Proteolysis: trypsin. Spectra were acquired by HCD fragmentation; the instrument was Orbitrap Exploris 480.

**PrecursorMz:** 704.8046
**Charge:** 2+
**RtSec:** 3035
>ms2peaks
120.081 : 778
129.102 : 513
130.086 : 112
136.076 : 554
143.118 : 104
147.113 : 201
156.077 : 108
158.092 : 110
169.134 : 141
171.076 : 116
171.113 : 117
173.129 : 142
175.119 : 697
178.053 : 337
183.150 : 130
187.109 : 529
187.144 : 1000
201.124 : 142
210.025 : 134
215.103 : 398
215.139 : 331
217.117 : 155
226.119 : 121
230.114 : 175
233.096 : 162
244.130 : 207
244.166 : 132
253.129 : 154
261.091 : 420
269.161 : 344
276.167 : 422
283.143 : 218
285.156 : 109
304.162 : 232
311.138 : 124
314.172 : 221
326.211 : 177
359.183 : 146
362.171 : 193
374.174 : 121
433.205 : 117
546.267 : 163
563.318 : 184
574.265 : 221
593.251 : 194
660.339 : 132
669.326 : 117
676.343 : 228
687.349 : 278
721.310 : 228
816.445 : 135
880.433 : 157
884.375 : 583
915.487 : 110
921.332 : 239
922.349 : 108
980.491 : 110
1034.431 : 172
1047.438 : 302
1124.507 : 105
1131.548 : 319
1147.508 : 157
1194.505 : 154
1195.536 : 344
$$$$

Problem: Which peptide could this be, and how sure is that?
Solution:
  DVFYYQSDDTR | 0.99

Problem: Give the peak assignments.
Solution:
120.08: imm F
136.08: imm Y
158.09: y1-NH3
175.12: y1
187.11: a2
215.10: b2
276.17: y2
362.17: b3
593.25: y5
721.31: y6
884.38: y7
1047.44: y8
1194.51: y9

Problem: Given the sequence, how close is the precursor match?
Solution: +0.3 ppm, based on a calculated m/z of 704.8044.

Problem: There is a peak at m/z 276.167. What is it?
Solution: m/z 276.167 is identified as y2, representing the last 2 residues (TR), charge 1+.

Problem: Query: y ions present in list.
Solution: y1, y2, y5, y6, y7, y8 and y9.

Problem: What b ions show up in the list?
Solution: b2 and b3.